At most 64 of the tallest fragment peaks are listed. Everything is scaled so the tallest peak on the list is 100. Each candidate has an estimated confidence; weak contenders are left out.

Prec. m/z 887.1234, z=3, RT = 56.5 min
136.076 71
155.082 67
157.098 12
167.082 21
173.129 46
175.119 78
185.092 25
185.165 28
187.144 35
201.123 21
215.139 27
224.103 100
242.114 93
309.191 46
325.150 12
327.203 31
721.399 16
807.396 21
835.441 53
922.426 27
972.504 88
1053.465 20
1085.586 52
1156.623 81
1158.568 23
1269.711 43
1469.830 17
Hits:
1. GPSITLDTAC[Carbamidomethyl]SSSLLALHNAYQAIR, 0.90
Chemical formula: C114H187N33O38S
Monoisotopic mass: 2658.3435 Da
Intensity explained: 82%
Bonds covered: 10 of 24
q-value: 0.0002
From protein: Fatty acid synthase (FASN, F7DDN1)
Location: 230-254
Organism: Equus caballus
Order taken from the database: G1-P2, I4-S12, S13-L14, A20-I24
Matched peaks: {"136.076": "Imm-Y", "155.082": "b2", "157.098": "internal PS-CO", "167.082": "internal PS-H2O", "173.129": "internal SI-CO", "175.119": "y1", "185.092": "internal PS", "187.144": "internal IT-CO", "201.123": "internal SI", "215.139": "internal IT", "224.103": "b3-H2O", "242.114": "b3", "721.399": "y6", "835.441": "y7", "972.504": "y8", "1085.586": "y9", "1156.623": "y10", "1269.711": "y11", "1469.830": "y13"}

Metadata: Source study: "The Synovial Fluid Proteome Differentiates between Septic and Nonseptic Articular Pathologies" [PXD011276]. Derived from Equus caballus. Conditions of this sample: material: synovial fluid; health: healthy; collection: post mortem, abattoir; extract: ProteoMiner low-abundance protein enrichment, on-bead tryptic digest. Proteins were subjected to digestion with trypsin. The experiment used Q Exactive as its mass spectrometer.